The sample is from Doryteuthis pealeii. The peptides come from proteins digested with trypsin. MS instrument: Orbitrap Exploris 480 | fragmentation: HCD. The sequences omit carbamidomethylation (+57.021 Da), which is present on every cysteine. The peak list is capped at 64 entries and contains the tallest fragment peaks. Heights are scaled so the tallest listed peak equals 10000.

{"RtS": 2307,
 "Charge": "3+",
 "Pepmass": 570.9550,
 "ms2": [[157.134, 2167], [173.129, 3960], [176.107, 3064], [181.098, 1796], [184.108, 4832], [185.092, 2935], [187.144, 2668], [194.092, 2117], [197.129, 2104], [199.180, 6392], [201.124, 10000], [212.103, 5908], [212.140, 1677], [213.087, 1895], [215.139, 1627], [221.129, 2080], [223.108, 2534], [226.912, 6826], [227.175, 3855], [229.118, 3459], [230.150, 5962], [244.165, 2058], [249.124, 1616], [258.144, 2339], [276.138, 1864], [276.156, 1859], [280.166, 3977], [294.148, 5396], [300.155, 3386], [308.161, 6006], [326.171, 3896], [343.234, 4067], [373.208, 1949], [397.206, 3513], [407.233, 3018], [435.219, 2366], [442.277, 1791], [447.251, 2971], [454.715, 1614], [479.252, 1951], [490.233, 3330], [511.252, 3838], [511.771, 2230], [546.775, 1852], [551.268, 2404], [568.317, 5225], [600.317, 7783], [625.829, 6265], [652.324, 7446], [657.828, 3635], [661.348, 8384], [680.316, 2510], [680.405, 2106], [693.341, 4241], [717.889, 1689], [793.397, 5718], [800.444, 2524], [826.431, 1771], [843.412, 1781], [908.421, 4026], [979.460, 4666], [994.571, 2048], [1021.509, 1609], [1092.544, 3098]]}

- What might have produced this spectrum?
  [-17.0265]-QTLADIEARHADIM[+15.9949]K (prob. 99%)

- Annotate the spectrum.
  y12-CH4SO++ 661.35; y10++ 600.32; y11-CH4SO++ 625.83; b3-H2O+ 308.16; y2-CH4SO+ 230.15; y2+ 294.15; y10-CH4SO++ 568.32; y12++ 693.34; y3-CH4SO+ 343.23; b3+ 326.17; y11++ 657.83; b4+ 397.21; internal LAD 300.16; y3+ 407.23; y8-CH4SO++ 447.25; a2+ 185.09; b10-NH3++ 551.27; y7-NH3++ 435.22; y8++ 479.25; b2+ 213.09; y2-H2O+ 276.14

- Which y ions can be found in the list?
  y2, y3, y8, y10, y11 and y12.

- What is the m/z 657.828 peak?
  The ion y11++ accounts for m/z 657.828: the last 11 residues (DIEARHADIMK), charge 2+.